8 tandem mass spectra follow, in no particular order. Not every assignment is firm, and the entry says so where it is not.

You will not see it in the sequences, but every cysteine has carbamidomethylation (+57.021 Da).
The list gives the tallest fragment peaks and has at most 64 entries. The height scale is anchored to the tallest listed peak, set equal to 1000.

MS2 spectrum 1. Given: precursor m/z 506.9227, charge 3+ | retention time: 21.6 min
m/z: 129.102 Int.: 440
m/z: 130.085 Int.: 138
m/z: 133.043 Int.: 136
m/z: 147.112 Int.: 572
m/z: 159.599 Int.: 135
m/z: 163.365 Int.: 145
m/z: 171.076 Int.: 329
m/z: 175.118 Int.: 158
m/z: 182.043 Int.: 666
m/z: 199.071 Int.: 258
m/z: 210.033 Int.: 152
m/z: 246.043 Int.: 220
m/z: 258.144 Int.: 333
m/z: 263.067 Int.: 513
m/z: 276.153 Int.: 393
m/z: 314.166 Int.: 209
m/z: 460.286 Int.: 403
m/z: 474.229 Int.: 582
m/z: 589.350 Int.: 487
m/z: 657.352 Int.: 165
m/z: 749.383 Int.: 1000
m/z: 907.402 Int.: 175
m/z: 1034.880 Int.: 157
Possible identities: not identified

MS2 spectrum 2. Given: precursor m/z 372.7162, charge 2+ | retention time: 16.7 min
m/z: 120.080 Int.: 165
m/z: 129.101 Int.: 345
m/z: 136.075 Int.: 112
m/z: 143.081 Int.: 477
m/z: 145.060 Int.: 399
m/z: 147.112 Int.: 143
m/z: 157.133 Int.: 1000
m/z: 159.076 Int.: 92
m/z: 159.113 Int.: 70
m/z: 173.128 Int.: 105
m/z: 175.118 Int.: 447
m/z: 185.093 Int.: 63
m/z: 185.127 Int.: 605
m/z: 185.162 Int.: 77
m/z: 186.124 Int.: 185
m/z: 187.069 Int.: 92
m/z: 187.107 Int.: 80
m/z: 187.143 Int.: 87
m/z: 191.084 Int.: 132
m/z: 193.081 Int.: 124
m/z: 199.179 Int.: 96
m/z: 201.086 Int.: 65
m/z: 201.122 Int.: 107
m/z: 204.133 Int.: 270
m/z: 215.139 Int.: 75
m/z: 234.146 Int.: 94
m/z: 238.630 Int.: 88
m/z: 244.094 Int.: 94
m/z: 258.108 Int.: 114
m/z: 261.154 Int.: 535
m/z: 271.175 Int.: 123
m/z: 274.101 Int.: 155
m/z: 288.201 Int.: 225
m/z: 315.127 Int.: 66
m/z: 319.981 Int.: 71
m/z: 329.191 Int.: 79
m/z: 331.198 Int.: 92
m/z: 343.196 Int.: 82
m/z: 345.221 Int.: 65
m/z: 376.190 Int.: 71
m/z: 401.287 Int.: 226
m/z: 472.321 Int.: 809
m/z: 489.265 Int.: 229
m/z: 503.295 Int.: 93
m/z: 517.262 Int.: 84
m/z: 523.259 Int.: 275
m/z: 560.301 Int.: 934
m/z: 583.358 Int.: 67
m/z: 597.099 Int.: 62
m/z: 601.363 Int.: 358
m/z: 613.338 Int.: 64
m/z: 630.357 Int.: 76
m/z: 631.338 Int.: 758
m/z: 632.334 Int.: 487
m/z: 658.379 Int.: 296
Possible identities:
  IAAVGEGK (0.80)
Assignments:
y1-18 129.101
y1 147.112
a2 157.133
b2 185.127
y2-18 186.124
y2-17 187.107
y2 204.133
GEG internal 244.094
y5 489.265
y6 560.301
y7 631.338

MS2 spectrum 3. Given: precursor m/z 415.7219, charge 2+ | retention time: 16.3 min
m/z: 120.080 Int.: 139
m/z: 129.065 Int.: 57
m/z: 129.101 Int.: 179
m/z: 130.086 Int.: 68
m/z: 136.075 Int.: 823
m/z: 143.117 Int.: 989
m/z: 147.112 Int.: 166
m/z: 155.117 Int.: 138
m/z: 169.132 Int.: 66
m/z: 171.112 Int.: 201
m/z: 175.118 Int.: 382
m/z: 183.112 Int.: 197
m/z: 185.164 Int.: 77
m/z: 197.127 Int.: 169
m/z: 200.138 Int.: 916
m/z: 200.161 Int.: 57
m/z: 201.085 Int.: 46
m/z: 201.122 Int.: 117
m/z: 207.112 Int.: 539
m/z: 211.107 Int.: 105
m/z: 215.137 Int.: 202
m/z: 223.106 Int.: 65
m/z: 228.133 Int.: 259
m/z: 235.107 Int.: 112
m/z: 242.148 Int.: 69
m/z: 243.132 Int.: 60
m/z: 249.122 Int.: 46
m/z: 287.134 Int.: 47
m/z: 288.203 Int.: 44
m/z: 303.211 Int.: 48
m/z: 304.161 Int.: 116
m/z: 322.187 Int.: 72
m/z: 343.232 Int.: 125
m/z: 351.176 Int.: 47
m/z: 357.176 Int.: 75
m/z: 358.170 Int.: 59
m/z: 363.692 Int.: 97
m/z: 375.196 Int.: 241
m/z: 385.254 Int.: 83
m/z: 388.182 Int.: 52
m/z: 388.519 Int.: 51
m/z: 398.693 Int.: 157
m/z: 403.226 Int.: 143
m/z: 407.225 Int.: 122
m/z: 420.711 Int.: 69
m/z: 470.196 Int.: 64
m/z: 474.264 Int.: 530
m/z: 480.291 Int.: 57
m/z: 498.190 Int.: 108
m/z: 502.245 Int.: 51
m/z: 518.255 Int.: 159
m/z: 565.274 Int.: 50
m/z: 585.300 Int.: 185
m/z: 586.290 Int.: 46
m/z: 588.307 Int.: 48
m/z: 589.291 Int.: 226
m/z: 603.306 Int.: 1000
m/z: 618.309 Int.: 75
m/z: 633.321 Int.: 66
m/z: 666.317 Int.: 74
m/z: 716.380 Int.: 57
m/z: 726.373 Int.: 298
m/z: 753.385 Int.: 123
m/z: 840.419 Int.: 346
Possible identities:
  NLEVAER (0.95)
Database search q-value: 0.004; Protein's organism: Caenorhabditis elegans; Order not fixed by the main ion series: N1-L2
Assignments:
y1 175.118
a2 200.138
b2-17 211.107
b2 228.133
y2-17 287.134
y2 304.161
b3 357.176
y3-17 358.170
y3 375.196
y4 474.264
y5-18 585.300
y5 603.306

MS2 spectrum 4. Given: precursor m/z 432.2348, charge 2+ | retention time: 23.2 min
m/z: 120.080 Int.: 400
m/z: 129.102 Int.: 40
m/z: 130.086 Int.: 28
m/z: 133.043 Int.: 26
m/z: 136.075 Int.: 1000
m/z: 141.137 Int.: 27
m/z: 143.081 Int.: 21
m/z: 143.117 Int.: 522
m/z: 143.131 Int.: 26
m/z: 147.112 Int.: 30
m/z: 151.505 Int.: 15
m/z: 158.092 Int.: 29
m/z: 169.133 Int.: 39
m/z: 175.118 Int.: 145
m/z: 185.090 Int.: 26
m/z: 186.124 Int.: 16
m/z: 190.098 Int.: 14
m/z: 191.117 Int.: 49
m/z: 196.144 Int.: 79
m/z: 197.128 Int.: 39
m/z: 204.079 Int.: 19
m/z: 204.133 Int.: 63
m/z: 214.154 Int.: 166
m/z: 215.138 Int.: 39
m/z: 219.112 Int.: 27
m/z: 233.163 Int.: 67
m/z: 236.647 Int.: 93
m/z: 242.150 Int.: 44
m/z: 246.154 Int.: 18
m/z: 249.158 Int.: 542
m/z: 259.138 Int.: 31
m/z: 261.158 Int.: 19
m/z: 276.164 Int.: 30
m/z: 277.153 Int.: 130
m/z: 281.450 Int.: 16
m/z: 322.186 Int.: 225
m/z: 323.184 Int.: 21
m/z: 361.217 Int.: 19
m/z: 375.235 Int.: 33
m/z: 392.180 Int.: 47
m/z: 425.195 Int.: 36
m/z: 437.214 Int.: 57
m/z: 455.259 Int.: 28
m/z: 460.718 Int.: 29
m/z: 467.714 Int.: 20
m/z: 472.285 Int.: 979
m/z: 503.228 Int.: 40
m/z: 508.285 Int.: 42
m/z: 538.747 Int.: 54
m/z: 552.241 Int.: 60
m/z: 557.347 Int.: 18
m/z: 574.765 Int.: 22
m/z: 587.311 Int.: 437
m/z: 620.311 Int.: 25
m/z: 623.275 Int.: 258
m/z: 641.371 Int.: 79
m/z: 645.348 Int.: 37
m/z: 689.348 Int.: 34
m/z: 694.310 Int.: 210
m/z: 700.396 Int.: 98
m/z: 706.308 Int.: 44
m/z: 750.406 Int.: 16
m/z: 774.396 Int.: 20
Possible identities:
  YLDPVTR (0.90)
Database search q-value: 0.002; Protein's organism: Caenorhabditis elegans; Order not fixed by the main ion series: none
Assignments:
Imm-Y 136.075
y1-17 158.092
PV-28 internal 169.133
y1 175.118
PV internal 197.128
y4^2 236.647
a2 249.158
y2-17 259.138
y2 276.164
b2 277.153
y3 375.235
b3 392.180
y4-17 455.259
y4 472.285
y5 587.311
b6 689.348
y6 700.396

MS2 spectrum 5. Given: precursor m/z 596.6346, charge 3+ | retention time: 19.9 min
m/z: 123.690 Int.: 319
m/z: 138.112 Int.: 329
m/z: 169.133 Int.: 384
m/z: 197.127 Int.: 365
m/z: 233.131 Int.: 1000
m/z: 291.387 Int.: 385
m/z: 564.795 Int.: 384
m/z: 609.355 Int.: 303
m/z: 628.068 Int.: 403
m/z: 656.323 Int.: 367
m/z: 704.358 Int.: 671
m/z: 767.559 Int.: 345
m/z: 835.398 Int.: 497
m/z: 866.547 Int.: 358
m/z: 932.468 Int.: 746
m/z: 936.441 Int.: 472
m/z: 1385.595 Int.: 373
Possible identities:
  GCRPGKPVTMSEAEIR (0.90)
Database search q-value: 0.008; Protein's organism: Caenorhabditis elegans; Order not fixed by the main ion series: G1-K6, P7-V8, S11-R16
Assignments:
b6 656.323
y6 704.358
y7 835.398
y8 936.441

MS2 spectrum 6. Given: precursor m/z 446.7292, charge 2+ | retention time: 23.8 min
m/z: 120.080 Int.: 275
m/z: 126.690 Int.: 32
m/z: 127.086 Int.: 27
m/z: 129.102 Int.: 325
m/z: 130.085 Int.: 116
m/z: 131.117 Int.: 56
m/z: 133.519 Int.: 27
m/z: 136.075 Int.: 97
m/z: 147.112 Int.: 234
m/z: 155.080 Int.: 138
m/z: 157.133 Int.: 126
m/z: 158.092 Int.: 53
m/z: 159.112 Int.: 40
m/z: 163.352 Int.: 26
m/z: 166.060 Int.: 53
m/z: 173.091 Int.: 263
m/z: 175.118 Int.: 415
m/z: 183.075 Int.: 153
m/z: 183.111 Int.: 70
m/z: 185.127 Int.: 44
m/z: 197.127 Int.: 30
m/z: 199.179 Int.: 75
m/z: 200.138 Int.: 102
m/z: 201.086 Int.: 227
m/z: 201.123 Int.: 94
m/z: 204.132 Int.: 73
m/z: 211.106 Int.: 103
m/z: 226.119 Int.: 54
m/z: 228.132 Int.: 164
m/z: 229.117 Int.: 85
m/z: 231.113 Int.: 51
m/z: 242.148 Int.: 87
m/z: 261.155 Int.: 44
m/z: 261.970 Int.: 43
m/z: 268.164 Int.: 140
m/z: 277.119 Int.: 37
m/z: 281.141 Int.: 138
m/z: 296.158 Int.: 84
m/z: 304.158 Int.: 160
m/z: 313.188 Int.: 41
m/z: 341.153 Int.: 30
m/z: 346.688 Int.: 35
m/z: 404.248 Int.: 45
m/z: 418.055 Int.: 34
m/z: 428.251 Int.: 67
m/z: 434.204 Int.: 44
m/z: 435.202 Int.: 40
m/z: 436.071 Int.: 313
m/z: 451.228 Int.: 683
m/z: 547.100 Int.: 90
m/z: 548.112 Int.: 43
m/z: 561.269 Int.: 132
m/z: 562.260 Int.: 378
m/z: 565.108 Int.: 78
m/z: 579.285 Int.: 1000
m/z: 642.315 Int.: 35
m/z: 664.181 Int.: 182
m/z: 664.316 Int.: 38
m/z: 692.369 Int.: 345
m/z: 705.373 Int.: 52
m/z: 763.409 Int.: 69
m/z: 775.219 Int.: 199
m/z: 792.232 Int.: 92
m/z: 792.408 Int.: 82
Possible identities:
  EAIQFER (0.98)
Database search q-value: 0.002; Protein's organism: Caenorhabditis elegans; Order not fixed by the main ion series: none
Assignments:
Imm-F 120.080
AI-28 internal 157.133
y1-17 158.092
a2 173.091
y1 175.118
b2-18 183.075
AI internal 185.127
b2 201.086
IQ internal 242.148
FE internal 277.119
y4-18^2 281.141
b3-18 296.158
y2 304.158
AIQ internal 313.188
y5^2 346.688
y3-17 434.204
y3 451.228
y4-18 561.269
y4-17 562.260
y4 579.285
y5 692.369
y6 763.409

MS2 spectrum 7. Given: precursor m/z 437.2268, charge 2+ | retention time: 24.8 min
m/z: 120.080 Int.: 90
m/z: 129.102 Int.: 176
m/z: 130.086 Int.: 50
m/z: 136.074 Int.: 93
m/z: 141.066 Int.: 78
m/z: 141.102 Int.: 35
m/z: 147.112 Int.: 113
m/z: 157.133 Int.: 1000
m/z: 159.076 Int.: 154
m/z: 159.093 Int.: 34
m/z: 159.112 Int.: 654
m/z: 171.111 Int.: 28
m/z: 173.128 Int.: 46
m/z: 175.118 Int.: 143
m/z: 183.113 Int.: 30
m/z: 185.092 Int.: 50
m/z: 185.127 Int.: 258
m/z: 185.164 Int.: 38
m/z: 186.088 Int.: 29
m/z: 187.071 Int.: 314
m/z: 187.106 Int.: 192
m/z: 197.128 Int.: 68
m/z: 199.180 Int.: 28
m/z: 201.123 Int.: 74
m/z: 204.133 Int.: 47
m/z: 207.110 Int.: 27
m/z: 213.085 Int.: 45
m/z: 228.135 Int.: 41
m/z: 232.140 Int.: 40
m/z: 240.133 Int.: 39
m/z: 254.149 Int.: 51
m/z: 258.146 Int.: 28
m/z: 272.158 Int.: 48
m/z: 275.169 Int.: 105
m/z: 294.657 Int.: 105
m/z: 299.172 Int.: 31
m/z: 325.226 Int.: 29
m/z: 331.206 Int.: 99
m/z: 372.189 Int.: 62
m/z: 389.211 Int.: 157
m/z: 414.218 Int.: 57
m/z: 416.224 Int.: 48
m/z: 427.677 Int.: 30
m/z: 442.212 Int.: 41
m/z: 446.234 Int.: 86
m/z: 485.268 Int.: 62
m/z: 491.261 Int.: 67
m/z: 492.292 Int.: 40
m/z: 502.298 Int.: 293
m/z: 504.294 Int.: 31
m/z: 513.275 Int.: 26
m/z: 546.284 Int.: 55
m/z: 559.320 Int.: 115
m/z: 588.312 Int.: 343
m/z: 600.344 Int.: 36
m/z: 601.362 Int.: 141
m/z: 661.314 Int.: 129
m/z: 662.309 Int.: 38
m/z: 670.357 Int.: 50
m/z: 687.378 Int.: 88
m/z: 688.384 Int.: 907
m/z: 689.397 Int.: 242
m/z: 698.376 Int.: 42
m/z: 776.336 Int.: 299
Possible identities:
  GEVPTGWK (0.65)
Assignments:
y1-18 129.102
y1-17 130.086
y1 147.112
a2 159.076
Imm-W 159.093
b2 187.071
a3 258.146
y5^2 294.657
y4 491.261
y5 588.312
y6-17 670.357
y6 687.378

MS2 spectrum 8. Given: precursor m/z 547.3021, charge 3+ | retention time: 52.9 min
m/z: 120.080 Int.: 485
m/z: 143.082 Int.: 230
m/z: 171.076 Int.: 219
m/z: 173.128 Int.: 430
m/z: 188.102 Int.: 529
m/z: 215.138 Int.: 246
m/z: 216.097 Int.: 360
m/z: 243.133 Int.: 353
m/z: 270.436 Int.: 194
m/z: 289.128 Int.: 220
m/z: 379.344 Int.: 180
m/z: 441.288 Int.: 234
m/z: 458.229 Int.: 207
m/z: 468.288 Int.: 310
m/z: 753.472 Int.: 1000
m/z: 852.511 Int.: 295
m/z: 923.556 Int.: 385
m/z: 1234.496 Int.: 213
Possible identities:
  NTIEMQAVTALAHLK (0.75)
Assignments:
a2 188.102
TI internal 215.138
b2 216.097
IE internal 243.133
b4 458.229
y4 468.288
y7 753.472
y9 923.556

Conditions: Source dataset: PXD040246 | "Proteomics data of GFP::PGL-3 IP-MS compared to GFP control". Taxonomy: Caenorhabditis elegans. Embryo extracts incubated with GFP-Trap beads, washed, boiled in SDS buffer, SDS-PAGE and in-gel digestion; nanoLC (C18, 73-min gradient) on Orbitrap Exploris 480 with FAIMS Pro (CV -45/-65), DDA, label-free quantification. Peptides were generated by digestion with trypsin. MS instrument: Orbitrap Exploris 480 | fragmentation: HCD.